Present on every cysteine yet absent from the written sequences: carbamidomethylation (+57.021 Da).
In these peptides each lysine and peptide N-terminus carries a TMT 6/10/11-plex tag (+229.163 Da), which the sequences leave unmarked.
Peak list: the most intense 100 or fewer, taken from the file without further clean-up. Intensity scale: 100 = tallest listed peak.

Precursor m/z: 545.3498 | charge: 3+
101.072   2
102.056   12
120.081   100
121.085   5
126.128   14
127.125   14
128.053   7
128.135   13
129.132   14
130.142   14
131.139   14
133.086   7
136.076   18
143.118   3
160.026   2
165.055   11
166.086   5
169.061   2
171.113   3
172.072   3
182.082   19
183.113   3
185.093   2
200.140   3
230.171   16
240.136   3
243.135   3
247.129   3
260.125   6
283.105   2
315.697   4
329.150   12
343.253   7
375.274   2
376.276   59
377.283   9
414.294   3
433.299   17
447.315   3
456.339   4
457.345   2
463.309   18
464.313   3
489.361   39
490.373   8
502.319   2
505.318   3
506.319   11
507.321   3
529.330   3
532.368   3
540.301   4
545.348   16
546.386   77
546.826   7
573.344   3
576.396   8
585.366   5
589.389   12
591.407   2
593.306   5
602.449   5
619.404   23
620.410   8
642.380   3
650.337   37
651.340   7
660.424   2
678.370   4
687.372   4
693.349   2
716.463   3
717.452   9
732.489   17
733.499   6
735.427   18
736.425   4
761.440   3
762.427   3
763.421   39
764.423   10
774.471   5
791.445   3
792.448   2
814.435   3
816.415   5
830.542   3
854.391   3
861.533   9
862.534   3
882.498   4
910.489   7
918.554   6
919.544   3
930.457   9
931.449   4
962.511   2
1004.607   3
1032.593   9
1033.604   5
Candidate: LYILEGNLLK
ID confidence: 0.99
Calculated mass: 1633.0220 Da; Explained intensity: 37%; Protein's organism: Rattus norvegicus; Precursor neutral mass: 1633.028 Da; Specificity: one end was not made by the enzyme
Marked peaks:
- 102.056: imm. E
- 126.128: tag reporter
- 127.125: tag reporter
- 128.135: tag reporter
- 129.132: tag reporter
- 130.142: tag reporter
- 131.139: tag reporter
- 136.076: imm. Y
- 230.171: tag ion
- 343.253: b_1
- 376.276: y_1
- 377.283: y_1 isotope
- 489.361: y_2
- 506.319: b_2
- 507.321: b_2 isotope
- 545.348: precursor^3+
- 591.407: a_3
- 602.449: y_3
- 619.404: b_3
- 620.410: b_3 isotope
- 732.489: b_4
- 861.533: b_5
- 862.534: b_5 isotope
- 918.554: b_6
- 1004.607: a_7
- 1032.593: b_7
- 1033.604: b_7 isotope

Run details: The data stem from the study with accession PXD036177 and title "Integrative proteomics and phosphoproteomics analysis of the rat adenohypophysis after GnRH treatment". The sample analysed here came from Rattus norvegicus. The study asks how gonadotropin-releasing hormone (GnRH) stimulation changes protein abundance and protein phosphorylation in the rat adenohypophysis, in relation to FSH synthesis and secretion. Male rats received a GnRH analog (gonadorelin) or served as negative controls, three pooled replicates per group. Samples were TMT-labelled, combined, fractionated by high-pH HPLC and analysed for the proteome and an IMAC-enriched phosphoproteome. The sample: material: adenohypophysis; multiplexed conditions: negative control and GnRH (gonadorelin) treated. For digestion, trypsin was used. Measured on Q Exactive HF (HCD).